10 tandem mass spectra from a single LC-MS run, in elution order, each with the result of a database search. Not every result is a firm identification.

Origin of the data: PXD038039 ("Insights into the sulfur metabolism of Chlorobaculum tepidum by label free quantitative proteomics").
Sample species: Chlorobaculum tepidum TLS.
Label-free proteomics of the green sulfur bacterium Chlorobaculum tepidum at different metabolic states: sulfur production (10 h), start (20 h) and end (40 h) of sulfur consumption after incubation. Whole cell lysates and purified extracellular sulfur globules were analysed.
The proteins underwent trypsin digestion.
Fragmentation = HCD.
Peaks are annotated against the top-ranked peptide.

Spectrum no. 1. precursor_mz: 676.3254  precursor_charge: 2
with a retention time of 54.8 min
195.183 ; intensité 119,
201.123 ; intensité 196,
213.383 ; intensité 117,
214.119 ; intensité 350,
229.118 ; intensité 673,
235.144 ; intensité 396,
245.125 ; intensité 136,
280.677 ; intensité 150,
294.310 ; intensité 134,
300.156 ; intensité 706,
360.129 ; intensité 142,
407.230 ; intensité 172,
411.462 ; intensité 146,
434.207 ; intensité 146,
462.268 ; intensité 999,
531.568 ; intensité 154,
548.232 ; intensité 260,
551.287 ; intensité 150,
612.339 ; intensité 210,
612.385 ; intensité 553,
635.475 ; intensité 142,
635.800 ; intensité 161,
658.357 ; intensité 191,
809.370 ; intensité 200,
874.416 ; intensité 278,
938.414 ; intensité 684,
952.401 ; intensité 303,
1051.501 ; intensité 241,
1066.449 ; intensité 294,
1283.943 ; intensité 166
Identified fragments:
* 551.29 = y_4
* 809.37 = y_6
* 938.41 = y_7
* 1051.50 = y_8
* 229.12 = b_2
* 300.16 = b_3
* 874.42 = y_7-CH4SO
* 201.12 = a_2
Sequence: LDAIEEEEM(ox)KK at M+1
Estimated confidence: confident
Calculated monoisotopic mass: 1349.6384 Da
Matched intensity: 37%
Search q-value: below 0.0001
Organism: Chlorobaculum tepidum

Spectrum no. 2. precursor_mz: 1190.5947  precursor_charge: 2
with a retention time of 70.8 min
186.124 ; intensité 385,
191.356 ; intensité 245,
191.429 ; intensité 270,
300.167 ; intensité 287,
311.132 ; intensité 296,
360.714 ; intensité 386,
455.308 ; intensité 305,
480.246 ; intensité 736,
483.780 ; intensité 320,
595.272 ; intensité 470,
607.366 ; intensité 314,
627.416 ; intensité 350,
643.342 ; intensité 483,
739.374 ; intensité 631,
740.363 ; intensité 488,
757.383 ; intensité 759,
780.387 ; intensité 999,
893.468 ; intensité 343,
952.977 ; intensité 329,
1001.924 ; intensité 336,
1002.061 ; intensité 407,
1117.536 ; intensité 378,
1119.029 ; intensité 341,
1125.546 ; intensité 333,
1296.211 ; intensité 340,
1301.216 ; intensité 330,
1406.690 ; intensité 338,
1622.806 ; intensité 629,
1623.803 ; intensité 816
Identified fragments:
* 480.25 = y_4
* 595.27 = y_5
* 780.39 = y_7
* 893.47 = y_8
* 1622.81 = y_15
* 643.34 = b_7
* 757.38 = b_8
* 1406.69 = y_13-H2O
* 952.98 = y_18-NH3^2
* 739.37 = b_8-H2O
* 740.36 = b_8-NH3
* 1125.55 = b_12-H2O
* 186.12 = internal GK
* 300.17 = internal GKN
* 1623.80 = y_15 iso1
Sequence: LATGDGKNPTSTNQTLGKDFADK at M+1
Estimated confidence: probable
Calculated monoisotopic mass: 2378.1714 Da
Matched intensity: 63%
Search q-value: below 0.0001
Organism: Chlorobaculum tepidum

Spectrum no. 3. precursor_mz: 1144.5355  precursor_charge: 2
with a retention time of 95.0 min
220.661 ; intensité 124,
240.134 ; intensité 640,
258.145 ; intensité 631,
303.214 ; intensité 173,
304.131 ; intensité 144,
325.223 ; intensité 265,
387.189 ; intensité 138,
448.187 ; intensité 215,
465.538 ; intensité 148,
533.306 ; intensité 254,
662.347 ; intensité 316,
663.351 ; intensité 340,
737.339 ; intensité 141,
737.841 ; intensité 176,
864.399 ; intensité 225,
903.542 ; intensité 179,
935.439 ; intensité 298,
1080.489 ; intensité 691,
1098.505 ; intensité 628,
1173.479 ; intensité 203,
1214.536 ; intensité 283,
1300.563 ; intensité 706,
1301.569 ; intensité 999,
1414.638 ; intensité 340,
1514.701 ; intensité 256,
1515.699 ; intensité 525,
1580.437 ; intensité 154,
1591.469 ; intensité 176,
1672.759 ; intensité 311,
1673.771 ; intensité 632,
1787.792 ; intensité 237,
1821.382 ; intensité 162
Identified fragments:
* 303.21 = y_2
* 533.31 = y_4
* 662.35 = y_5
* 864.40 = y_7
* 935.44 = y_8
* 1098.51 = y_9
* 1300.56 = y_11
* 1514.70 = y_13
* 1672.76 = y_15
* 1787.79 = y_16
* 258.15 = b_3
* 1080.49 = y_9-H2O
* 240.13 = b_3-H2O
* 387.19 = internal GSIE
* 663.35 = y_5 iso1
* 1301.57 = y_11 iso1
* 1515.70 = y_13 iso1
* 1673.77 = y_15 iso1
Sequence: LGSIEDGTTLSDYASDETERK at M+1
Estimated confidence: confident
Calculated monoisotopic mass: 2286.0499 Da
Matched intensity: 75%
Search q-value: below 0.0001
Organism: Chlorobaculum tepidum

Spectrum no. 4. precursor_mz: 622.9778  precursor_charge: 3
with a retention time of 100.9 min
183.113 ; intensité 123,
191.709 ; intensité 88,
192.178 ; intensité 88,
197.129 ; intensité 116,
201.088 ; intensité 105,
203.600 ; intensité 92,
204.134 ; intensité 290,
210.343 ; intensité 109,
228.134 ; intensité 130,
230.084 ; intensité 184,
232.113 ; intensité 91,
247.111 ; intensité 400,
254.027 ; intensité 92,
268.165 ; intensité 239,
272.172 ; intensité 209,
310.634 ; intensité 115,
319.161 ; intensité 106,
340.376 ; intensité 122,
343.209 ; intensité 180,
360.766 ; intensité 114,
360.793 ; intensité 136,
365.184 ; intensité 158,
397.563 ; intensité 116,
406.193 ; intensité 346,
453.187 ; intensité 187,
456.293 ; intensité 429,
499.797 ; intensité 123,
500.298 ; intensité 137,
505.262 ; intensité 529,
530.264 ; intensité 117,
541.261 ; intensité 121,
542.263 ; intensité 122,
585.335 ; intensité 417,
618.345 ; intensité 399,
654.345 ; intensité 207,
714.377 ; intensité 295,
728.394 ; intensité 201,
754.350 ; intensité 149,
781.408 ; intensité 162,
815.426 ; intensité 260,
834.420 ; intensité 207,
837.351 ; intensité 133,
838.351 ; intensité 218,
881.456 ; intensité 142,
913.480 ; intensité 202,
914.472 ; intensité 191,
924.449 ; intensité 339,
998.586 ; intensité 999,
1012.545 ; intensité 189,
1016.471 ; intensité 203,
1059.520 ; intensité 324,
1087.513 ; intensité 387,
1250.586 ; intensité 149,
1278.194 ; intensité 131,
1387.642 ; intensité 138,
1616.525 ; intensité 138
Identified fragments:
* 272.17 = y_2
* 343.21 = y_3
* 456.29 = y_4
* 585.34 = y_5
* 714.38 = y_6
* 815.43 = y_7
* 453.19 = b_3
* 837.35 = b_7
* 838.35 = b_7 iso1
Sequence: WEHPESALTTEEIAPR at M+1
Estimated confidence: probable
Calculated monoisotopic mass: 1864.8955 Da
Matched intensity: 20%
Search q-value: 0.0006
Organism: Chlorobaculum tepidum

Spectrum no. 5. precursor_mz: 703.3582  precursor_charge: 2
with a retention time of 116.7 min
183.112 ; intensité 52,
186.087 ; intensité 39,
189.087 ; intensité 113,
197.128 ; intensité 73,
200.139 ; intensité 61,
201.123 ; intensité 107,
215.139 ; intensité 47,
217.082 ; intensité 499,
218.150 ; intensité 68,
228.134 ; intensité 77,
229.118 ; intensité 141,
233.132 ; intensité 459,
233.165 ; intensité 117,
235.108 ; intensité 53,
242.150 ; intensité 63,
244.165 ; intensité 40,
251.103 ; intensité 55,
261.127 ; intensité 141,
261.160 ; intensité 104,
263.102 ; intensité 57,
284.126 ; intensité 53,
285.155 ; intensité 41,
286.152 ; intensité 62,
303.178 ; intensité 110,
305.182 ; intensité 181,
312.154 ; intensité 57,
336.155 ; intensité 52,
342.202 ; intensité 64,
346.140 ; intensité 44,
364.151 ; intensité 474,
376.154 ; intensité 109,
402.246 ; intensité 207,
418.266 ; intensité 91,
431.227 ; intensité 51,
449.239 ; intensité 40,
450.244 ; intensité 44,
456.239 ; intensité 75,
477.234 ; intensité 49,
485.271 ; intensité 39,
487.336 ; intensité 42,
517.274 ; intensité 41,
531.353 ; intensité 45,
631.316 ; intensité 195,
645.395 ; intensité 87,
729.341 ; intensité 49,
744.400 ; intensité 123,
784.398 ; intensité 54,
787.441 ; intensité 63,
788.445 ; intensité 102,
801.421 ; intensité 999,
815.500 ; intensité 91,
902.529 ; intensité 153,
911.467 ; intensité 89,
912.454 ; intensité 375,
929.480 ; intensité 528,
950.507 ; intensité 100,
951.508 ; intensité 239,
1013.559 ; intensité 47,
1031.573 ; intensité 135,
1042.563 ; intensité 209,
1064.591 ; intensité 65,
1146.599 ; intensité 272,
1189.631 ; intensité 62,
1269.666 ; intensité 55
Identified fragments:
* 303.18 = y_2
* 402.25 = y_3
* 517.27 = y_4
* 631.32 = y_5
* 744.40 = y_6
* 801.42 = y_7
* 929.48 = y_8
* 1042.56 = y_9
* 1189.63 = y_10
* 217.08 = b_2
* 364.15 = b_3
* 477.23 = b_4
* 286.15 = y_2-NH3
* 784.40 = y_7-NH3
* 911.47 = y_8-H2O
* 912.45 = y_8-NH3
* 456.24 = y_8-H2O^2
* 346.14 = b_3-H2O
* 189.09 = a_2
* 336.16 = a_3
* 449.24 = a_4
* 186.09 = internal QG
* 200.14 = internal LN-CO
* 228.13 = internal LN
* 233.17 = internal FL-CO
* 235.11 = internal DF-CO
* 242.15 = internal LQ
* 261.16 = internal FL
* 263.10 = internal DF
* 285.16 = internal GLN
Sequence: TDFLQGLNDVQR
Estimated confidence: confident
Calculated monoisotopic mass: 1404.6997 Da
Matched intensity: 59%
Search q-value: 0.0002
Organism: Chlorobaculum tepidum

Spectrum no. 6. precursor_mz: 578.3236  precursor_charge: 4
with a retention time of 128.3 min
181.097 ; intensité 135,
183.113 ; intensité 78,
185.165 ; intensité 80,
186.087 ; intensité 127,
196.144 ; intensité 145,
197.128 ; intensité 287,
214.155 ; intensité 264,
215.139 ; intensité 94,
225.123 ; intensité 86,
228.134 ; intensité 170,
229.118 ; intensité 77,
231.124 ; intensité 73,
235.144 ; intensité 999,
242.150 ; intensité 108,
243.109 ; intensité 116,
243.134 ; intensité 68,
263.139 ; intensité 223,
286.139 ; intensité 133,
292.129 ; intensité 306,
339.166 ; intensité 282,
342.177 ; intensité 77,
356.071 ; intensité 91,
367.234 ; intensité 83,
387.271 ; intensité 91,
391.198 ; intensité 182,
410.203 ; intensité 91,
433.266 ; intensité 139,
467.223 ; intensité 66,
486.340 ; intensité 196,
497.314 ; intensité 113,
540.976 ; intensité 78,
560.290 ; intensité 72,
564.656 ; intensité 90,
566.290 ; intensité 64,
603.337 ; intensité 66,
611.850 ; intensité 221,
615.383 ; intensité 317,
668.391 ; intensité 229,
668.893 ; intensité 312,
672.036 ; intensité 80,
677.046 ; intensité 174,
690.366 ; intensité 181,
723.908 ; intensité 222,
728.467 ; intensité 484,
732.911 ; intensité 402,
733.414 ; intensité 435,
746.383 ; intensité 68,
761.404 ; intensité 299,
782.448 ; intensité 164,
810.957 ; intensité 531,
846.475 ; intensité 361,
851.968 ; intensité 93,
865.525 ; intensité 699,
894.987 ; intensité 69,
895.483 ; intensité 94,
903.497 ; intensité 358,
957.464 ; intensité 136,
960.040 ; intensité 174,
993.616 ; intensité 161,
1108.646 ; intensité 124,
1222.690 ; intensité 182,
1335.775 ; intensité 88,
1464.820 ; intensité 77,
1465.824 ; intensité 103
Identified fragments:
* 387.27 = y_3
* 486.34 = y_4
* 615.38 = y_5
* 728.47 = y_6
* 865.53 = y_7
* 433.27 = y_7^2
* 993.62 = y_8
* 497.31 = y_8^2
* 1108.65 = y_9
* 1222.69 = y_10
* 611.85 = y_10^2
* 1335.78 = y_11
* 668.39 = y_11^2
* 1464.82 = y_12
* 732.91 = y_12^2
* 782.45 = y_13^2
* 810.96 = y_14^2
* 540.98 = y_14^3
* 846.48 = y_15^2
* 564.66 = y_15^3
* 903.50 = y_16^2
* 960.04 = y_17^2
* 263.14 = b_2
* 391.20 = b_3
* 746.38 = b_7
* 603.34 = y_10-NH3^2
* 723.91 = y_12-H2O^2
* 894.99 = y_16-NH3^2
* 957.46 = b_9-NH3
* 235.14 = a_2
* 186.09 = internal NA
* 214.16 = internal QI-CO
* 215.14 = internal EI-CO
* 225.12 = internal EI-H2O
* 228.13 = internal IN
* 229.12 = internal VE
* 242.15 = internal QI
* 243.11 = internal NAG
* 243.13 = internal EI
* 286.14 = internal GVE
* 292.13 = internal YQ
* 342.18 = internal NAGV
* 668.89 = y_11^2 iso1
* 733.41 = y_12^2 iso1
* 895.48 = y_16-NH3^2 iso1
* 1465.82 = y_12 iso1
Sequence: VYQINAGVEINDKHLEVIVR at M+1
Estimated confidence: confident
Calculated monoisotopic mass: 2308.2539 Da
Matched intensity: 81%
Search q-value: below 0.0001
Organism: Chlorobaculum tepidum

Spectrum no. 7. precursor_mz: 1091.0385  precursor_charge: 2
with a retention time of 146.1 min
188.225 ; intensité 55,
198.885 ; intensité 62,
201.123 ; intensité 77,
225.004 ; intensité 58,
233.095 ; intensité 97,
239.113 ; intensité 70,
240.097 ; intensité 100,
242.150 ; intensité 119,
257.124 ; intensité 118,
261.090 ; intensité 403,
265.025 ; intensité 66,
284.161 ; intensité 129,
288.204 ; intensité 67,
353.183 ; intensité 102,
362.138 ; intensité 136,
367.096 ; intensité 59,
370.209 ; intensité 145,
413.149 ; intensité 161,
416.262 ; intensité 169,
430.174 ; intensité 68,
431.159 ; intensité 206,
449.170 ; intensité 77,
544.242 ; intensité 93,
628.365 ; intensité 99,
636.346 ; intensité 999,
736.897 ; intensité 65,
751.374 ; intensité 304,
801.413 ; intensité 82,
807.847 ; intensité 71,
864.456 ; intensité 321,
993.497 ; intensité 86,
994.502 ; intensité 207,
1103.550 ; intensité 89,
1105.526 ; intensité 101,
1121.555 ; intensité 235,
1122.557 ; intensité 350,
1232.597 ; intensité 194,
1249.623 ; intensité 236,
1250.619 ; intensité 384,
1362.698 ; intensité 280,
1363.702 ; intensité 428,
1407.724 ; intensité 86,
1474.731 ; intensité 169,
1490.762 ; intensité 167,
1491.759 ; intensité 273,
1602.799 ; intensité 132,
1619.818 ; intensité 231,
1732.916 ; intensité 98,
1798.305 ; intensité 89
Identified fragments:
* 288.20 = y_2
* 416.26 = y_3
* 636.35 = y_5
* 751.37 = y_6
* 864.46 = y_7
* 993.50 = y_8
* 1121.56 = y_9
* 1249.62 = y_10
* 1362.70 = y_11
* 1490.76 = y_12
* 261.09 = b_2
* 362.14 = b_3
* 449.17 = b_4
* 1103.55 = y_9-H2O
* 1232.60 = y_10-NH3
* 431.16 = b_4-H2O
* 544.24 = b_5-H2O
* 233.10 = a_2
* 201.12 = internal SI
* 242.15 = internal IQ
* 257.12 = internal QQ
* 370.21 = internal IQQ
* 994.50 = y_8 iso1
* 1122.56 = y_9 iso1
* 1250.62 = y_10 iso1
* 1363.70 = y_11 iso1
* 1491.76 = y_12 iso1
Sequence: METSIQQLQQEIDGYQIR at M+1
Estimated confidence: probable
Calculated monoisotopic mass: 2179.0579 Da
Matched intensity: 74%
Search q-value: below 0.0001
Organism: Chlorobaculum tepidum

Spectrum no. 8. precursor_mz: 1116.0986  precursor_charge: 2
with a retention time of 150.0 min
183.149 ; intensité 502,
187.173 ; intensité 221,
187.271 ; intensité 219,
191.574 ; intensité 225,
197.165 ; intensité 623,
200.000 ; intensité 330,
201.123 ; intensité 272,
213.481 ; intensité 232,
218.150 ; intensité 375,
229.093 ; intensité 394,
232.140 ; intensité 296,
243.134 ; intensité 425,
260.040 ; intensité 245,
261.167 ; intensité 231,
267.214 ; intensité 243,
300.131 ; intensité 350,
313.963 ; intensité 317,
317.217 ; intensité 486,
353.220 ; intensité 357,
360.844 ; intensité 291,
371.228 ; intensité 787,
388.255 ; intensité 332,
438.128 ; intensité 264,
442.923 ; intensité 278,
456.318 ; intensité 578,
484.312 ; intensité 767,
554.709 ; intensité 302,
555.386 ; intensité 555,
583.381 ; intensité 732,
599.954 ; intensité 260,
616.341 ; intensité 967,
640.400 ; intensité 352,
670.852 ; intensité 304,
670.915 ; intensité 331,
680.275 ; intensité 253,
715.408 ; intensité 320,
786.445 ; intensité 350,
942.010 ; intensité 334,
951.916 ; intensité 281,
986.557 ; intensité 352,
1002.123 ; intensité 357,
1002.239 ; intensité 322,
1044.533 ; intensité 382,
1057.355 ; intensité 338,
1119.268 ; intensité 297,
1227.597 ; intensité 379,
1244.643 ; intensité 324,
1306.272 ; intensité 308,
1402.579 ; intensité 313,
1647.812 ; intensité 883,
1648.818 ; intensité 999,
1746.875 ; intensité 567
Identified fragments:
* 218.15 = y_2
* 317.22 = y_3
* 388.26 = y_4
* 616.34 = y_6
* 715.41 = y_7
* 786.45 = y_8
* 1044.53 = y_10
* 1244.64 = y_12
* 1647.81 = y_17
* 1746.88 = y_18
* 371.23 = b_3
* 484.31 = b_4
* 583.38 = b_5
* 640.40 = b_6
* 986.56 = b_10
* 201.12 = y_2-NH3
* 353.22 = b_3-H2O
* 456.32 = a_4
* 555.39 = a_5
* 229.09 = internal NN
* 243.13 = internal LE
* 300.13 = internal NNA
* 1648.82 = y_17 iso1
Sequence: KLEIVGSSATSIEEAVNNAVAK at M+1
Estimated confidence: confident
Calculated monoisotopic mass: 2229.1852 Da
Matched intensity: 57%
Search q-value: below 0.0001
Organism: Chlorobaculum tepidum

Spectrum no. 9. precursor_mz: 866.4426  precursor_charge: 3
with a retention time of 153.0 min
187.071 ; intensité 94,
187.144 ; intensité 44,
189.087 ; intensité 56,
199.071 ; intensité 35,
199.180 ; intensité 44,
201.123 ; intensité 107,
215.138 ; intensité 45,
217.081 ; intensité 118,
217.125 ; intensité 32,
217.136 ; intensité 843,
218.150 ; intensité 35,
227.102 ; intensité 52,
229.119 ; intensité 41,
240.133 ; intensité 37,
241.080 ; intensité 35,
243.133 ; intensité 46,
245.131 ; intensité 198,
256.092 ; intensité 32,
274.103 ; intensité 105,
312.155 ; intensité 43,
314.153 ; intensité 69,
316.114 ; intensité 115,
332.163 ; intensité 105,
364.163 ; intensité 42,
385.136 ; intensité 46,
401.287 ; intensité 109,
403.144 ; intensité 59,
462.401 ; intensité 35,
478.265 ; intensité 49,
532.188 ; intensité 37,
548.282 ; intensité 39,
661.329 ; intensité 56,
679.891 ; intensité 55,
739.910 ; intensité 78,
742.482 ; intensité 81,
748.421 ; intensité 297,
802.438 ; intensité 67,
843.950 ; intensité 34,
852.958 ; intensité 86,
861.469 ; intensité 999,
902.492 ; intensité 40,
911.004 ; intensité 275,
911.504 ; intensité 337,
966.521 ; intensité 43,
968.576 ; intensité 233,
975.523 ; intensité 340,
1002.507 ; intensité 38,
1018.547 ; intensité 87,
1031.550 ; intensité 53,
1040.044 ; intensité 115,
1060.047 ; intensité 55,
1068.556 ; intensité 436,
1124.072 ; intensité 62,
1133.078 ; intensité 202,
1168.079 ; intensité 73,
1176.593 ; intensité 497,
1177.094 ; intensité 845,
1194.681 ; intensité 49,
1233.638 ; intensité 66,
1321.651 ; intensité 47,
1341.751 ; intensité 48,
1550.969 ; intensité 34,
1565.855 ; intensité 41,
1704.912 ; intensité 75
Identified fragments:
* 401.29 = y_3
* 742.48 = y_6
* 968.58 = y_8
* 679.89 = y_11^2
* 748.42 = y_12^2
* 861.47 = y_14^2
* 911.00 = y_15^2
* 975.52 = y_16^2
* 1040.04 = y_17^2
* 1068.56 = y_18^2
* 1133.08 = y_19^2
* 1176.59 = y_20^2
* 245.13 = b_2
* 332.16 = b_3
* 1194.68 = y_10-NH3
* 1341.75 = y_11-NH3
* 739.91 = y_12-NH3^2
* 1704.91 = y_14-NH3
* 852.96 = y_14-NH3^2
* 902.49 = y_15-NH3^2
* 966.52 = y_16-H2O^2
* 1060.05 = y_18-NH3^2
* 1124.07 = y_19-H2O^2
* 1168.08 = y_20-NH3^2
* 314.15 = b_3-H2O
* 217.14 = a_2
* 187.07 = internal EG
* 189.09 = internal SE-CO
* 199.07 = internal SE-H2O
* 201.12 = internal LS
* 215.14 = internal LE-CO
* 217.08 = internal SE
* 227.10 = internal PE
* 229.12 = internal EV
* 243.13 = internal LE
* 256.09 = internal SEG-H2O
* 274.10 = internal SEG
* 316.11 = internal EGE
* 364.16 = internal PEH
* 403.14 = internal SEGE
* 911.50 = y_15^2 iso1
* 1177.09 = y_20^2 iso1
Sequence: MLSEGEEVPEHFSRPEVLEILR at M+1
Estimated confidence: confident
Calculated monoisotopic mass: 2595.3003 Da
Matched intensity: 88%
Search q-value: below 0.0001
Organism: Chlorobaculum tepidum

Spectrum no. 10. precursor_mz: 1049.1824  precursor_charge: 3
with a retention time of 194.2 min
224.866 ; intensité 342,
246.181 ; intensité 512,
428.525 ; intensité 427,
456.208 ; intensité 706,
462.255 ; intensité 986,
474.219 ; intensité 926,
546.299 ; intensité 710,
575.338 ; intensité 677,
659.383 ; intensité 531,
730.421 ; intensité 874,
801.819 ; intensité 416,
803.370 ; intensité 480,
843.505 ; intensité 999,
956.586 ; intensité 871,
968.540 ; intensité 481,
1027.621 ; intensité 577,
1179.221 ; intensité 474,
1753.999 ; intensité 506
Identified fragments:
* 546.30 = y_5
* 659.38 = y_6
* 730.42 = y_7
* 843.51 = y_8
* 956.59 = y_9
* 1027.62 = y_10
Sequence: LYGM(ox)DVANASMYDGASALAEAALIALNVTGR at M+1
Estimated confidence: unlikely
Alternative assignments: LYGMDVANASM(ox)YDGASALAEAALIALNVTGR at M+1 [unlikely]